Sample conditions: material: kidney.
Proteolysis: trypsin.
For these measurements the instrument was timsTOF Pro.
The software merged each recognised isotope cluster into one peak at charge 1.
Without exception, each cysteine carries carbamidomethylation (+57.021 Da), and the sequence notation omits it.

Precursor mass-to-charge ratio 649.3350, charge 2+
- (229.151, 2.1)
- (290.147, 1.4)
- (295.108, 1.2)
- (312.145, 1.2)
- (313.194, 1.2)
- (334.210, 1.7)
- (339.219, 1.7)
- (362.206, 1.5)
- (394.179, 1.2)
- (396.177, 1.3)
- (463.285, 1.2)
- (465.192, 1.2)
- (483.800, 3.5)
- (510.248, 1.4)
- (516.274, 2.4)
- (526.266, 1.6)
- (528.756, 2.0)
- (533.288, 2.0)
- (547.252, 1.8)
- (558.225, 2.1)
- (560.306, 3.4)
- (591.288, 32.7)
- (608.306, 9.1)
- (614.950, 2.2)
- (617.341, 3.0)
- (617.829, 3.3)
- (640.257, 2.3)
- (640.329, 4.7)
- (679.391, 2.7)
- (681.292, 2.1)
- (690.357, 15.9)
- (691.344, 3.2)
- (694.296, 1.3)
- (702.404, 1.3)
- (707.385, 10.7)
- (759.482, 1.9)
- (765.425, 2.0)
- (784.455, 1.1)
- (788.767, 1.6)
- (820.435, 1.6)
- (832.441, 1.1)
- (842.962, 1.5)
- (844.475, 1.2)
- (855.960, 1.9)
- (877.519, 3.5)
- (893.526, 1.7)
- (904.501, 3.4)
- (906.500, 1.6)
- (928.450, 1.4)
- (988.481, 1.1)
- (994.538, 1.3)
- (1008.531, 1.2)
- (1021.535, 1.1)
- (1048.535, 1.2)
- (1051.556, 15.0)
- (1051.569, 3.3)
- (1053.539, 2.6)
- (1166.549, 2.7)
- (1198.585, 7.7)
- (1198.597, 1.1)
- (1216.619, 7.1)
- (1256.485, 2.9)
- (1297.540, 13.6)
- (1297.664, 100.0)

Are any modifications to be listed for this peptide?
Yes, this peptide carries oxidation on M2 and hydroxyisobutyrylation on K4.

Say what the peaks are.
290.147,y(2)+ +DR
591.288,y(5)+ +PGF
690.357,y(6)+ +V
904.501,y(7)+ +K(hib)
1051.556,y(8)+ +F
1198.597,y(9)+ +M(ox)
394.179,b(3)+ +VM(ox)F
608.306,b(4)+ +K(hib)
707.385,b(5)+ +V
1008.531,b(8)+ +PGF
679.391,a(5)+
640.329,prec-H2O++
1297.664,prec+

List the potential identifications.
VM(ox)FK(hib)VPGFDR (fairly high, 90%)

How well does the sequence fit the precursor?
Error +1.4 ppm vs. calculated m/z 649.3341.